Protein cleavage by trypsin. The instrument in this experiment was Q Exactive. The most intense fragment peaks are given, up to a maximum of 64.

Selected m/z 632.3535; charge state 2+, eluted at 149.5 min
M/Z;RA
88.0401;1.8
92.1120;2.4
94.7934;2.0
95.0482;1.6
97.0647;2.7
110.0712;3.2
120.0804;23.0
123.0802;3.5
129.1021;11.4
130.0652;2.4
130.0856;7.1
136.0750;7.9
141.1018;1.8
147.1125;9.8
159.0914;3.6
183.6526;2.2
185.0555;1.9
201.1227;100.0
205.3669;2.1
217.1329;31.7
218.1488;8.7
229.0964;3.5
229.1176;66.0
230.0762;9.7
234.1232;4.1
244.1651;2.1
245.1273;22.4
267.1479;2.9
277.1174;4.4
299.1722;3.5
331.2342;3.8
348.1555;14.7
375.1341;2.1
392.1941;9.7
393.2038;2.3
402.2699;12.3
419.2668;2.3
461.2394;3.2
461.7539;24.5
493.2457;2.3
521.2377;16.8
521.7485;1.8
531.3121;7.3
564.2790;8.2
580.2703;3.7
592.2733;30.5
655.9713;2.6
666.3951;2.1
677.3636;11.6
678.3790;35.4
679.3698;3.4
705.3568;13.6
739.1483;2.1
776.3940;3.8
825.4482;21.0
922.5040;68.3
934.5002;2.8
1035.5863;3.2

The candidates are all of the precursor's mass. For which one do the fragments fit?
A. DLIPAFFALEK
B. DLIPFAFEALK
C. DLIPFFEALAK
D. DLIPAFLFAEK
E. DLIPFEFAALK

Choice C, DLIPFFEALAK.

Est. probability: 0.99
Identified fragments: y1 (147.1125) | y2 (218.1488) | y3 (331.2342) | y4 (402.2699) | y5 (531.3121) | y6 (678.3790) | y7 (825.4482) | y8 (922.5040) | y8²⁺ (461.7539) | y9 (1035.5863) | b2 (229.1176) | y1-H2O (129.1021) | y1-NH3 (130.0856) | a1 (88.0401) | a2 (201.1227) | internal PF-CO (217.1329) | internal PF (245.1273) | internal FE (277.1174) | internal FEA (348.1555) | internal PFF (392.1941) | internal FEAL (461.2394) | internal PFFE (521.2377) | internal PFFEA (592.2733) | internal PFFEAL (705.3568) | imm(F) (120.0804)